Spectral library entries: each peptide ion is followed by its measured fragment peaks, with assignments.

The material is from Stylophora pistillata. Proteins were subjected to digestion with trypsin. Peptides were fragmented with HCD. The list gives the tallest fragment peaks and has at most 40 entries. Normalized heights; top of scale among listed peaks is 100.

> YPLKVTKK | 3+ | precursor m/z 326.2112
[120.081, 3],
[126.924, 4],
[129.092, 2],
[129.102, 42] [y1-H2O],
[130.087, 11] [y1-NH3],
[136.076, 100] [imm Y],
[143.118, 4],
[147.044, 7],
[147.113, 15] [y1],
[175.119, 4],
[183.149, 25] [internal PL-CO],
[211.144, 8] [internal PL],
[227.114, 2],
[230.149, 5] [internal TK],
[237.134, 4],
[240.132, 1],
[242.185, 4] [internal LK],
[269.018, 2],
[271.856, 9] [y7+++],
[275.208, 4] [y2],
[288.202, 1],
[302.210, 2] [y5++],
[311.207, 2],
[320.534, 2] [parent-NH3+++],
[334.228, 2],
[343.232, 4],
[358.755, 5] [y6++],
[375.236, 2],
[376.253, 6] [y3],
[398.278, 7] [y7-H2O++],
[407.281, 42] [y7++],
[438.307, 5] [internal PLKV],
[457.313, 4] [y4-H2O],
[475.323, 10] [y4],
[539.356, 2] [internal PLKVT],
[585.409, 4] [y5-H2O],
[603.418, 20] [y5],
[667.449, 2] [internal PLKVTK],
[685.459, 2],
[716.500, 10] [y6]
Estimated probability: 99%

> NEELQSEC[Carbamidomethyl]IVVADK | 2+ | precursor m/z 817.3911
[129.102, 8] [y1-H2O],
[147.113, 12] [y1],
[175.119, 4],
[199.071, 9],
[216.098, 28] [a2],
[225.123, 4],
[226.082, 17] [b2-H2O],
[227.066, 9] [b2-NH3],
[241.081, 4] [internal EE-H2O],
[242.150, 8] [internal LQ],
[244.092, 100] [b2],
[259.093, 11] [internal EE],
[262.139, 18] [y2],
[333.176, 42] [y3],
[353.183, 4],
[355.120, 6] [b3-H2O],
[356.110, 13] [b3-NH3],
[373.135, 89] [b3],
[373.188, 5] [internal C[Carbamidomethyl]IV],
[432.244, 39] [y4],
[486.218, 22] [b4],
[516.289, 5],
[531.314, 22] [y5],
[589.263, 9],
[644.393, 9] [y6],
[645.331, 14],
[688.206, 4],
[744.399, 12],
[804.424, 17] [y7],
[873.441, 8],
[933.475, 19] [y8],
[1002.471, 8],
[1003.488, 9],
[1020.502, 88] [y9],
[1130.535, 15],
[1131.528, 28] [y10-NH3],
[1148.561, 56] [y10],
[1261.643, 46] [y11],
[1262.631, 13],
[1390.682, 22] [y12]
Estimated probability: 99%

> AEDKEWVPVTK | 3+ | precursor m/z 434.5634
[120.081, 17],
[129.102, 100] [y1-H2O],
[130.065, 13],
[130.086, 17] [y1-NH3],
[136.076, 34],
[147.113, 28] [y1],
[155.082, 10],
[157.134, 13],
[169.134, 9],
[173.092, 26] [a2],
[175.119, 18],
[185.128, 10],
[185.165, 80],
[187.144, 19],
[197.129, 14],
[201.087, 20] [b2],
[201.123, 10],
[213.160, 19],
[222.645, 21] [y4++],
[226.118, 18],
[232.140, 13],
[234.145, 15],
[244.129, 18],
[248.160, 29] [y2],
[249.160, 10],
[298.176, 10] [internal PVT],
[303.404, 33],
[331.207, 17],
[342.214, 13],
[347.229, 13] [y3],
[444.285, 71] [y4],
[444.771, 10],
[543.362, 30],
[544.299, 29],
[544.811, 33],
[601.352, 9],
[644.411, 44],
[683.416, 10],
[759.330, 15] [b6],
[887.537, 10]
Estimated probability: 99%

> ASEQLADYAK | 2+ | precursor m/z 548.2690
[120.081, 20],
[129.066, 11],
[129.102, 100] [y1-H2O],
[130.086, 18] [y1-NH3],
[131.081, 21] [a2],
[133.061, 15],
[136.076, 27] [imm Y],
[141.066, 18] [b2-H2O],
[147.113, 32] [y1],
[155.082, 11],
[159.077, 25] [b2],
[173.128, 15],
[175.119, 17],
[183.113, 13],
[189.087, 16] [internal SE-CO],
[199.071, 12] [internal SE-H2O],
[200.139, 14] [y2-H2O],
[201.123, 12] [y2-NH3],
[217.081, 24] [internal SE],
[218.150, 19] [y2],
[240.098, 19] [internal EQ-H2O],
[240.133, 9],
[246.156, 11],
[254.150, 13],
[258.108, 10] [internal EQ],
[270.108, 17] [b3-H2O],
[381.212, 23] [y3],
[496.240, 29] [y4],
[567.277, 68] [y5],
[625.299, 12],
[627.279, 13],
[627.771, 9],
[661.292, 11],
[680.361, 63] [y6],
[704.359, 12],
[790.414, 11] [y7-H2O],
[791.393, 32] [y7-NH3],
[808.421, 29] [y7],
[896.377, 18],
[937.460, 24] [y8]
Estimated probability: 99%